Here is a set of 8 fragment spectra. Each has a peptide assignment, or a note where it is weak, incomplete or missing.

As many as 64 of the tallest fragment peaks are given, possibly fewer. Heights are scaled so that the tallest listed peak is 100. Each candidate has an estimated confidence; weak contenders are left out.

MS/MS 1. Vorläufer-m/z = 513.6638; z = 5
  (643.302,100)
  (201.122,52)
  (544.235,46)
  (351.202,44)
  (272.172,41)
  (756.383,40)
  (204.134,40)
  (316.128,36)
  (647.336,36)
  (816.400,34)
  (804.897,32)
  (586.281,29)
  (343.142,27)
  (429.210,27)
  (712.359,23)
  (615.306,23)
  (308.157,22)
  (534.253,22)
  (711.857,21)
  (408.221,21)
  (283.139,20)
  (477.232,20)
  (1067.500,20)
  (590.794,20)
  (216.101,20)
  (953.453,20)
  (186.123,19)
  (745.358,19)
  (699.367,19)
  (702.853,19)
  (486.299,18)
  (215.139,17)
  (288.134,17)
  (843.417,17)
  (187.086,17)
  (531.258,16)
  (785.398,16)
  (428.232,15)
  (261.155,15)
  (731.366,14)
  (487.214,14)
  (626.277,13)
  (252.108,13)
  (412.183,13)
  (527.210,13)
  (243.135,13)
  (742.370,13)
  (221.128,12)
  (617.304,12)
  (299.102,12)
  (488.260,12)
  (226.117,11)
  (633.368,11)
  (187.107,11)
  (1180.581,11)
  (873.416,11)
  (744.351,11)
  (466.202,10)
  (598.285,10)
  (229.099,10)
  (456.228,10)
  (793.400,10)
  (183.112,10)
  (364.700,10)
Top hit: TVGGK[+57.0215]EDVIWELLNHAQEHFGK
How sure: low
Runners-up: TVGGKED[+57.0215]VIWELLNHAQEHFGK [very low]; TVGGKE[+57.0215]DVIWELLNHAQEHFGK [very low]
Same sequence; the site is what is uncertain.
Fragment ions, taking the likeliest candidate:
204.134 y_2
351.202 y_3
488.260 y_4
617.304 y_5
745.358 y_6
816.400 y_7
953.453 y_8
477.232 y_8^2
1067.500 y_9
534.253 y_9^2
1180.581 y_10
590.794 y_10^2
647.336 y_11^2
711.857 y_12^2
804.897 y_13^2
201.122 b_2
744.351 b_7
843.417 b_8
186.123 y_2-H2O
187.107 y_2-NH3
702.853 y_12-H2O^2
183.112 b_2-H2O
429.210 int(IWE)
466.202 int(HAQE)
487.214 int(GK[+57.0215]ED)
712.359 y_12^2 isotope

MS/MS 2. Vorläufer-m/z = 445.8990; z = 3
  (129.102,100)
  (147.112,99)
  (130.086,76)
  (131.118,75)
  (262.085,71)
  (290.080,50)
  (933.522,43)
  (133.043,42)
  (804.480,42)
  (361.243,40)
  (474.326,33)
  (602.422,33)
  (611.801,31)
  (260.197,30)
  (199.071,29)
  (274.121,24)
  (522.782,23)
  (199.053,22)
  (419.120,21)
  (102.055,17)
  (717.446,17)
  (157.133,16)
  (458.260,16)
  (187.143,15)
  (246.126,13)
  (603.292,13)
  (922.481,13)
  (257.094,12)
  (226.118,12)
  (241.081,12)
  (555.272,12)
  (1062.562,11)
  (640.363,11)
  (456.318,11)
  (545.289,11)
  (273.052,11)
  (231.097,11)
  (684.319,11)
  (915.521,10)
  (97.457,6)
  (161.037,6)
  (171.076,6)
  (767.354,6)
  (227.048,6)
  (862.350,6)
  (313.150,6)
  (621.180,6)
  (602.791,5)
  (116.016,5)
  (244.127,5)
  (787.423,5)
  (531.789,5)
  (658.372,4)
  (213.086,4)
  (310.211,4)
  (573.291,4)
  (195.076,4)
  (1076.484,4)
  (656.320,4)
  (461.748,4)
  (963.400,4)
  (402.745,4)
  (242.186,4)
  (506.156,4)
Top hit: LC[+57.0215]EESDKLTLK
How sure: medium
Fragment ions:
147.112 y_1
260.197 y_2
361.243 y_3
474.326 y_4
602.422 y_5
717.446 y_6
804.480 y_7
402.745 y_7^2
933.522 y_8
1062.562 y_9
531.789 y_9^2
611.801 y_10^2
274.121 b_2
862.350 b_7
1076.484 b_9
129.102 y_1-H2O
130.086 y_1-NH3
242.186 y_2-H2O
456.318 y_4-H2O
915.521 y_8-H2O
458.260 y_8-H2O^2
522.782 y_9-H2O^2
602.791 y_10-H2O^2
603.292 y_10-NH3^2
246.126 a_2
244.127 int(DK)
262.085 int(C[+57.0215]E-CO)
290.080 int(C[+57.0215]E)
419.120 int(C[+57.0215]EE)
506.156 int(C[+57.0215]EES)
102.055 imm(E)
133.043 imm(C(cam))

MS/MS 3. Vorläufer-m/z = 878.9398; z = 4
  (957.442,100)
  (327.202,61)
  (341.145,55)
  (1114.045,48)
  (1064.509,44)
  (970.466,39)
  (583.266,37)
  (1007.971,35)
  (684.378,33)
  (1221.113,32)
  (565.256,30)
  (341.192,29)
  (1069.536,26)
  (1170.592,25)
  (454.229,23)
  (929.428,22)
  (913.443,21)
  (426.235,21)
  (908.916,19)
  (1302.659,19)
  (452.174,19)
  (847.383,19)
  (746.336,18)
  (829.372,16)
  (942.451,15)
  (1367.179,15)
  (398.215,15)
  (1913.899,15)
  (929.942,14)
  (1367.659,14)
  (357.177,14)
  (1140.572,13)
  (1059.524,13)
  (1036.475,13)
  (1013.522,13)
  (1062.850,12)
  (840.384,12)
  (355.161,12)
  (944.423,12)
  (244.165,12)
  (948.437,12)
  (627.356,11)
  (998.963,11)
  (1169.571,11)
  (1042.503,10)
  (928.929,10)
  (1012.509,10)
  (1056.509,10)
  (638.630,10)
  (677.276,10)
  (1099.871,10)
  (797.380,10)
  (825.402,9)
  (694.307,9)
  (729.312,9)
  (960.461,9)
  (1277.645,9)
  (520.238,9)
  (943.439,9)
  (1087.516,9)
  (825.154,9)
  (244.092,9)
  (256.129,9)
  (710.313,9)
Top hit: VVQPENLEYTIVITPHSGEEHAVGNDTGK[+57.0215]HGK
How sure: very low
Runners-up: VVQPENLEYTIVITPHSGEEHAVGNDTGKH[+57.0215]GK [very low]; VVQPENLEYTIVITPHSGEEHAVGND[+57.0215]TGKHGK [very low]
Same sequence; the site is what is uncertain.
Fragment ions, taking the likeliest candidate:
341.192 y_3
684.378 y_6
913.443 y_8
970.466 y_9
1069.536 y_10
1140.572 y_11
1277.645 y_12
840.384 y_16^2
908.916 y_17^2
1913.899 y_18
957.442 y_18^2
638.630 y_18^3
1007.971 y_19^2
1064.509 y_20^2
1114.045 y_21^2
1170.592 y_22^2
1221.113 y_23^2
1062.850 y_29^3
327.202 b_3
948.437 y_18-H2O^2
998.963 y_19-H2O^2
244.092 int(EN)
341.145 int(PEN)
355.161 int(QPE)
357.177 int(ENL)
454.229 int(VQPE)
520.238 int(NLEY)
583.266 int(PENLE)
746.336 int(PENLEY)

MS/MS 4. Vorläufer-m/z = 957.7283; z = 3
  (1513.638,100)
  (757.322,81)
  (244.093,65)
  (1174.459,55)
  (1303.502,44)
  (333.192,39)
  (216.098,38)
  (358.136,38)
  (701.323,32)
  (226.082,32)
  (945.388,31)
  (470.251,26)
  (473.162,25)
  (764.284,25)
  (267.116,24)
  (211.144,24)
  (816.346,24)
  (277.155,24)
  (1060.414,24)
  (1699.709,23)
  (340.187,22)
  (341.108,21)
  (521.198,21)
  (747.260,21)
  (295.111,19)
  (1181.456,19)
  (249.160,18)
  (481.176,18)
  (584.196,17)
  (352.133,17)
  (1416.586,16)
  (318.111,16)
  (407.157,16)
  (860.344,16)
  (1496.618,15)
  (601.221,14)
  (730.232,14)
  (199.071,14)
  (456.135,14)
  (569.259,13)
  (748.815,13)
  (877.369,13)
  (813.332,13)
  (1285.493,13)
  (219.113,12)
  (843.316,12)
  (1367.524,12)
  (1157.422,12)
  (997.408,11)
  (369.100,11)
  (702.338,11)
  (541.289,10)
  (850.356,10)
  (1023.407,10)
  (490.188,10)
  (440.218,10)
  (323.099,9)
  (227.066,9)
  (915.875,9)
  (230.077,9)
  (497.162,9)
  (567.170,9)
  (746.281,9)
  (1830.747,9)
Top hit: NENDQYIYMGEPLENDEDC[+57.0215]AHWK as its M+1 isotope
How sure: high
Explained intensity: 90%
Bond coverage: 19 of 22
Stretches of unproven order: N1-E2, G10-E11, W22-K23
Fragment ions:
333.192 y_2
470.251 y_3
541.289 y_4
701.323 y_5
816.346 y_6
945.388 y_7
1060.414 y_8
1174.459 y_9
1303.502 y_10
1416.586 y_11
1513.638 y_12
757.322 y_12^2
1699.709 y_14
850.356 y_14^2
1830.747 y_15
915.875 y_15^2
997.408 y_16^2
244.093 b_2
358.136 b_3
473.162 b_4
601.221 b_5
764.284 b_6
877.369 b_7
1157.422 y_9-NH3
1285.493 y_10-H2O
1496.618 y_12-NH3
748.815 y_12-NH3^2
813.332 y_13-NH3^2
226.082 b_2-H2O
227.066 b_2-NH3
341.108 b_3-NH3
456.135 b_4-NH3
584.196 b_5-NH3
746.281 b_6-H2O
747.260 b_6-NH3
860.344 b_7-NH3
1023.407 b_8-NH3
216.098 a_2
211.144 int(PL)
230.077 int(ND)
249.160 int(YI-CO)
267.116 int(YM-CO)
277.155 int(YI)
295.111 int(YM)
318.111 int(MGE)
340.187 int(EPL)
352.133 int(YMG)
407.157 int(DQY)
440.218 int(YIY)
481.176 int(YMGE)
521.198 int(NDQY)
569.259 int(PLEND)

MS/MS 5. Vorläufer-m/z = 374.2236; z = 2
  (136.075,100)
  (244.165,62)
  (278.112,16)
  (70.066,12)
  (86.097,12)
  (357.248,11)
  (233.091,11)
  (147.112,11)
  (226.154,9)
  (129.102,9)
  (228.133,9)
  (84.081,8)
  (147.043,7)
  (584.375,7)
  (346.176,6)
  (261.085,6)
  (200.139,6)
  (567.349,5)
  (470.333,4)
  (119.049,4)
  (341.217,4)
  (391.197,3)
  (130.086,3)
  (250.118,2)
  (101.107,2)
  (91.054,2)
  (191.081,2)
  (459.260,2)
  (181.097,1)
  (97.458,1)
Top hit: GYGLLKP
How sure: medium
Fragment ions:
244.165 y_2
357.248 y_3
470.333 y_4
278.112 b_3
391.197 b_4
226.154 y_2-H2O
250.118 a_3
70.066 imm(P)
84.081 imm(K-NH3)
86.097 imm(L/I)
101.107 imm(K)
136.075 imm(Y)

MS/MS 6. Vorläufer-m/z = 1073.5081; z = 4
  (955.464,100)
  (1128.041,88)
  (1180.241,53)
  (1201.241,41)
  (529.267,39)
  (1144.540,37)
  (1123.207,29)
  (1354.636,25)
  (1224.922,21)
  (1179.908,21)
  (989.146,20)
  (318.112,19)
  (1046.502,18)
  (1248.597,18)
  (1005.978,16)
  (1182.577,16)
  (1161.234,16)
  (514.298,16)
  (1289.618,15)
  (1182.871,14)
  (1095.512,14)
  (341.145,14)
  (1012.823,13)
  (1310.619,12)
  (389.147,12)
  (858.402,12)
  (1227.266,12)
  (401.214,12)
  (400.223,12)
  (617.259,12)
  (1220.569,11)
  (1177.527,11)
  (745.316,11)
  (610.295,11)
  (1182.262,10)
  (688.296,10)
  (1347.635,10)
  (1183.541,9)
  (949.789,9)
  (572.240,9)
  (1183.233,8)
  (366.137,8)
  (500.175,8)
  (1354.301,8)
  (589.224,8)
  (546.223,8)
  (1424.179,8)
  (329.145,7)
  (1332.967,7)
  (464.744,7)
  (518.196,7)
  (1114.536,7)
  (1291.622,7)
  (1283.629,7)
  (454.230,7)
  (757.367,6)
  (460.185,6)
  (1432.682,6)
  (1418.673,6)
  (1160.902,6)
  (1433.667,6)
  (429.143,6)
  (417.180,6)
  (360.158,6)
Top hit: VEMGEAAGIFM[+15.9949]TATPPGSRDPFPQSNAPIMDEEREIPER as its M+2 isotope
How sure: medium
Runners-up: VEMGEAAGIFMTATPP[+15.9949]GSRDPFPQSNAPIMDEEREIPER as its M+2 isotope [very low]
Same sequence; the site is what is uncertain.
Fragment ions, taking the likeliest candidate:
401.214 y_3
514.298 y_4
400.223 y_6^2
464.744 y_7^2
529.267 y_8^2
757.367 y_12^2
1005.978 y_17^2
1128.041 y_19^2
1432.682 y_25^2
955.464 y_25^3
989.146 y_26^3
1012.823 y_27^3
1046.502 y_28^3
1095.512 y_29^3
1144.540 y_30^3
1201.241 y_32^3
1224.922 y_33^3
1248.597 y_34^3
1291.622 y_35^3
1310.619 y_36^3
1354.301 y_37^3
360.158 b_3
417.180 b_4
546.223 b_5
617.259 b_6
688.296 b_7
745.316 b_8
858.402 b_9
1424.179 y_25-NH3^2
318.112 int(EMG)
329.145 int(GEAA)
389.147 int(MGEA)
610.295 int(PPGSRD)
1354.636 y_37^3 isotope

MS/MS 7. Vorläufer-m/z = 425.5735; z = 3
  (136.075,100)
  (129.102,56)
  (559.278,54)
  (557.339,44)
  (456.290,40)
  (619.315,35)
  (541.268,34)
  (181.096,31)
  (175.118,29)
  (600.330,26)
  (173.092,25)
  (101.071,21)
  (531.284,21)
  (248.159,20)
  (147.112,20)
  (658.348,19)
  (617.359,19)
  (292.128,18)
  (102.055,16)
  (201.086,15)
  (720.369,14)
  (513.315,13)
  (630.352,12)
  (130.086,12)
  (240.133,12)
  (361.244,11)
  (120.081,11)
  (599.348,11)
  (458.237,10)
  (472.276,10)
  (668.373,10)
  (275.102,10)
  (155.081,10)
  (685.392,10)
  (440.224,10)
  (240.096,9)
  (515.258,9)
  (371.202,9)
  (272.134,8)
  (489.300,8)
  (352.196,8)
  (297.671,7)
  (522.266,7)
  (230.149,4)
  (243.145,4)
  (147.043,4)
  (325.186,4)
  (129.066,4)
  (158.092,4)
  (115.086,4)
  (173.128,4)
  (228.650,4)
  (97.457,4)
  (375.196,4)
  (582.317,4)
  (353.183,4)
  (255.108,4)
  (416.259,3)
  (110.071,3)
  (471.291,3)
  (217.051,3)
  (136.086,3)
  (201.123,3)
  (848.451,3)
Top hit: N[+0.9840]RVSTVQQLTK
How sure: high
Explained intensity: 42%
Bond coverage: 9 of 10
Stretches of unproven order: N1-R2
Fragment ions:
147.112 y_1
248.159 y_2
361.244 y_3
489.300 y_4
617.359 y_5
272.134 b_2
371.202 b_3
458.237 b_4
559.278 b_5
658.348 b_6
129.102 y_1-H2O
130.086 y_1-NH3
230.149 y_2-H2O
471.291 y_4-H2O
472.276 y_4-NH3
599.348 y_5-H2O
600.330 y_5-NH3
255.108 b_2-NH3
440.224 b_4-H2O
541.268 b_5-H2O
531.284 a_5
630.352 a_6
101.071 imm(Q)

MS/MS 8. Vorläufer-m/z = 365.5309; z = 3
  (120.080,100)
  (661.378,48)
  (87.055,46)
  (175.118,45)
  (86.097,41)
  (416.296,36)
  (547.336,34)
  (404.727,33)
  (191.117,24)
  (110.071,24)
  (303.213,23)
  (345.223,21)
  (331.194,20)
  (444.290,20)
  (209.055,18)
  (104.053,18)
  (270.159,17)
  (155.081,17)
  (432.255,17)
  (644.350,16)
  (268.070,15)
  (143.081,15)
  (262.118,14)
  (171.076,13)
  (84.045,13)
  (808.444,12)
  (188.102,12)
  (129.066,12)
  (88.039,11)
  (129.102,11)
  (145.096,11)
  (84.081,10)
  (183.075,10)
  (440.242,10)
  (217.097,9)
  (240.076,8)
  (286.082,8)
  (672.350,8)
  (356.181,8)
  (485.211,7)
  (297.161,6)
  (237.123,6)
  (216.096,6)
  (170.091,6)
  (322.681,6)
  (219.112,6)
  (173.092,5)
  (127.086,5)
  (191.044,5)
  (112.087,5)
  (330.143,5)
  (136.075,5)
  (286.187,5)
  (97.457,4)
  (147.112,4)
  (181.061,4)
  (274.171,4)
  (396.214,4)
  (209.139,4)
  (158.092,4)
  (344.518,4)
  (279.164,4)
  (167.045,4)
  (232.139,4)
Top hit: STPFNMLKR as its M+1 isotope
How sure: fairly high
Explained intensity: 56%
Bond coverage: 6 of 8
Stretches of unproven order: S1-P3
Fragment ions:
175.118 y_1
303.213 y_2
416.296 y_3
547.336 y_4
274.171 y_4^2
661.378 y_5
331.194 y_5^2
808.444 y_6
404.727 y_6^2
158.092 y_1-NH3
286.187 y_2-NH3
644.350 y_5-NH3
322.681 y_5-NH3^2
396.214 y_6-NH3^2
171.076 b_2-H2O
262.118 int(FN)
84.081 imm(K-NH3)
86.097 imm(L/I)
87.055 imm(N)
104.053 imm(M)
112.087 imm(R-NH3)
120.080 imm(F)

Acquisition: The study's record names Aedes aegypti and Dengue virus. enzyme=trypsin.